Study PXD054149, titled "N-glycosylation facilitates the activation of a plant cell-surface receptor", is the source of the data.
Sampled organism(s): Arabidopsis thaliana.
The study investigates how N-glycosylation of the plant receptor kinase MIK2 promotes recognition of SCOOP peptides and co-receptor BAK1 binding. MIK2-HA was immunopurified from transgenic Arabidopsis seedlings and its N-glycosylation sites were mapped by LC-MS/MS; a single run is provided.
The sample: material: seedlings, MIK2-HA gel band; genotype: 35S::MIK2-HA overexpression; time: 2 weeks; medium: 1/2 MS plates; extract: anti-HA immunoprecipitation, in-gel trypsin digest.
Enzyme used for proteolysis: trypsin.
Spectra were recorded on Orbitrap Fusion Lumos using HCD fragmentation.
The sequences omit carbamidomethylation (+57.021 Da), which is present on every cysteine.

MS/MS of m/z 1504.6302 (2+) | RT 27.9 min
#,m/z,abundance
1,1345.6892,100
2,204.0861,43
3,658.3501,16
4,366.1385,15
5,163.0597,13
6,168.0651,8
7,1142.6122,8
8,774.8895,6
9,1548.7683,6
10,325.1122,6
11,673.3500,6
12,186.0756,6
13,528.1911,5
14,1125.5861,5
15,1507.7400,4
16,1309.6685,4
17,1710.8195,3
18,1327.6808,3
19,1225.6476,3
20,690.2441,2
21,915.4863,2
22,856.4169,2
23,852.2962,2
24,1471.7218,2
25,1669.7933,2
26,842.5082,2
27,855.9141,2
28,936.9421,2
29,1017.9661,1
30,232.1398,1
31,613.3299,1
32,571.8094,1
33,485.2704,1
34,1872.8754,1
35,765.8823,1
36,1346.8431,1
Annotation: {"ox HexNAc-2H2O": 168.0651, "ox HexNAc-H2O": 186.0756, "ox HexNAc": 204.0861, "y2": 232.1398, "ox HexHexNAc": 366.1385, "b5": 485.2704, "ox Hex2HexNAc": 528.1911, "Y0(2+)": 571.8094, "y6": 658.3501, "Y1(2+)": 673.3500, "Y2(2+)": 774.8895, "Y3(2+)": 855.9141, "Y3(2+)+i": 856.4169, "y9": 915.4863, "Y4(2+)": 936.9421, "Y5(2+)": 1017.9661, "Y0": 1142.6122, "Y1": 1345.6892, "Y2": 1548.7683, "Y3": 1710.8195, "Y4": 1872.8754}
Sequence: LN(HexNAc2Hex9)GSIPSEIGR selected as M+1 (confidence 0.90)
Elemental formula: C118H199N17O72; Monoisotopic mass: 3006.2433 Da; Intensity explained: 82%; Cleavages seen: 3 of 10; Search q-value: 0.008; Neutral mass: 3007.246 Da (M+1 peak); Order taken from the database: L1-N2, G3-I5, P6-I9, G10-R11